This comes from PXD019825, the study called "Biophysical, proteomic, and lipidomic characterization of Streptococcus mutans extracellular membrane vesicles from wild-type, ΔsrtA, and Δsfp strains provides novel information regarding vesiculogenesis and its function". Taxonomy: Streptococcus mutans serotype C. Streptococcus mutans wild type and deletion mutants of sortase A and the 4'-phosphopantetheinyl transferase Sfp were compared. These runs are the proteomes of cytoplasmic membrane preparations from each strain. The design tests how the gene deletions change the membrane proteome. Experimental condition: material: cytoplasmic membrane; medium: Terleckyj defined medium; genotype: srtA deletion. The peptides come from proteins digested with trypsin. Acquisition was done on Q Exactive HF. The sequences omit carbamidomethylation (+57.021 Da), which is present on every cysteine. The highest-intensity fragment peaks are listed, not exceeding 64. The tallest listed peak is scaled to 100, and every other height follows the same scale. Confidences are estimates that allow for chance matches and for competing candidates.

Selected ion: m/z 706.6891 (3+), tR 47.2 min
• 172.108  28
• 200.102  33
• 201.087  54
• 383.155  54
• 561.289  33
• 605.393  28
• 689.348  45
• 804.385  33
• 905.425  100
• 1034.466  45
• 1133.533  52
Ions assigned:
* 561.289 = y6
* 689.348 = y8
* 804.385 = y9
* 905.425 = y10
* 1034.466 = y11
* 1133.533 = y12
* 200.102 = b2
* 383.155 = b4-NH3
* 172.108 = a2
* 201.087 = int AE
Sequence: QAAEMGVGIKVETN(+0.98)GASGVGNK
ID confidence: 0.90
Calculated mass: 2117.0423 Da; Share of listed intensity explained: 94%; Bond coverage: 7 of 21; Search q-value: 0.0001; Stretches of unproven order: Q1-A2, A3-K10, G15-A16, S17-K22